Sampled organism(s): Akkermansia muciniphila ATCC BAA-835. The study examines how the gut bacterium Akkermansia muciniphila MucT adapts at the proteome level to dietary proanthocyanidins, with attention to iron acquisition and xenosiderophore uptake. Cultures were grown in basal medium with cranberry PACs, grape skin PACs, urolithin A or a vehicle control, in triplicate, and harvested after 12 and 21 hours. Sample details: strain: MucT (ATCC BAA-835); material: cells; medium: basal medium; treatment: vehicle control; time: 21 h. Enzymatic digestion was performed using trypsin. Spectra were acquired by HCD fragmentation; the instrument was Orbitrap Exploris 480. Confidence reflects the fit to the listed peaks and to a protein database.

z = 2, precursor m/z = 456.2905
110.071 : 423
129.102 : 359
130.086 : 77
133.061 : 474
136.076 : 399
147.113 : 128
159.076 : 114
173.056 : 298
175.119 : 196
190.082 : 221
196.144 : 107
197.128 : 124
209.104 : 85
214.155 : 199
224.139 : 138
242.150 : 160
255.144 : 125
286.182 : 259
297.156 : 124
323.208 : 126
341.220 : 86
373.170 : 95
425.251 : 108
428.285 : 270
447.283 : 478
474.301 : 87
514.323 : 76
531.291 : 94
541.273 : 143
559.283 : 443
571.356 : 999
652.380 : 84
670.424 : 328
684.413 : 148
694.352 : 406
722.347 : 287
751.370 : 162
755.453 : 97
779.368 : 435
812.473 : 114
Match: QLVPAQKK, probability 0.99
Calculated mass: 910.5600 Da | Share of listed intensity explained: 40% | Bond coverage: 4 of 7 | Protein match: 4Fe-4S ferredoxin iron-sulfur binding domain protein (Amuc_0962, B2UQQ9) | Species: Akkermansia muciniphila
Explained peaks: 129.102 y1-H2O | 130.086 y1-NH3 | 147.113 y1 | 214.155 a2 | 224.139 b2-H2O | 242.150 b2 | 286.182 y5^2 | 297.156 int PAQ | 323.208 b3-H2O | 341.220 b3 | 425.251 int PAQK | 447.283 parent-H2O^2 | 474.301 y4 | 571.356 y5 | 670.424 y6